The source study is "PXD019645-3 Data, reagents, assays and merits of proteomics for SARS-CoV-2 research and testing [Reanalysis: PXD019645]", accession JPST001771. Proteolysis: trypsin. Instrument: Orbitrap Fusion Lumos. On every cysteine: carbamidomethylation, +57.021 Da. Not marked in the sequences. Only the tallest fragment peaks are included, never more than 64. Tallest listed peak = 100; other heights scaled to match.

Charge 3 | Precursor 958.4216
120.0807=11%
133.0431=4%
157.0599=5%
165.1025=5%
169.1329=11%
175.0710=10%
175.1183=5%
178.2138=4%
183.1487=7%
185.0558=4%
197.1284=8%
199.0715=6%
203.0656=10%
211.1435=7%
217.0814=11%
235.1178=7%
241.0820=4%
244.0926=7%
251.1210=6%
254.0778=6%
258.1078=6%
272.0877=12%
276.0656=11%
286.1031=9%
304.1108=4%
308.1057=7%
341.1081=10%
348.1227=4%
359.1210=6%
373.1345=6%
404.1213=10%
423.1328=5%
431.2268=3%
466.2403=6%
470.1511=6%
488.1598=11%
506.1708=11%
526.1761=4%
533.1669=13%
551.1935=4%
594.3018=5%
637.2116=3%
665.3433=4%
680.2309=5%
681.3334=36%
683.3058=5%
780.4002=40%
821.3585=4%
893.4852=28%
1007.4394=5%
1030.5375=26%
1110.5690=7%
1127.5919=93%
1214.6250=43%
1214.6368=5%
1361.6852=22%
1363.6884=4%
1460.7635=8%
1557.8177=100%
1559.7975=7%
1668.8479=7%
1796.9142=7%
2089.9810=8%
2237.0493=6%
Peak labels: {"1557.8177": "y14", "1127.5919": "y10", "1214.6250": "y11", "780.4002": "y7", "681.3334": "y6", "893.4852": "y8", "1030.5375": "y9", "1361.6852": "y12", "533.1669": "int. CDQE", "272.0877": "b3-H2O", "217.0814": "int. SE", "488.1598": "b5-H2O", "120.0807": "F immonium", "506.1708": "b5", "276.0656": "int. CD", "169.1329": "int. PV-CO", "175.0710": "a2", "404.1213": "int. CDQ", "203.0656": "b2", "286.1031": "int. SSE-H2O", "1460.7635": "y13", "197.1284": "int. PV", "2089.9810": "y18", "244.0926": "int. DQ", "235.1178": "int. PH", "1796.9142": "y16-H2O", "308.1057": "int. FC", "1668.8479": "y15-H2O", "1110.5690": "y10-NH3", "359.1210": "b4-H2O", "466.2403": "y4", "258.1078": "int. QE", "373.1345": "int. DQE", "2237.0493": "y19", "199.0715": "int. SE-H2O", "423.1328": "int. FCD", "594.3018": "y5", "175.1183": "y1", "348.1227": "int. SEM", "304.1108": "int. SSE", "551.1935": "int. FCDQ", "665.3433": "int. PVFSPH", "133.0431": "C(cam) immonium", "185.0558": "b2-H2O", "431.2268": "int. PVFS", "637.2116": "b6"}
Sequence: DSSSEMFCDQEPVFSPHLVSQGSFR
Confidence: near certain, 99%
Mods: only the fixed ones | Formula: C123H181N33O43S2 | Calculated mass: 2872.2432 Da | Mass error: -0.1 ppm | Bond coverage: 16 of 24 | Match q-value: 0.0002 | Neutral mass: 2872.243 Da | Residues the ladder does not order: D1-S2, S3-E5, C8-E11, G22-F24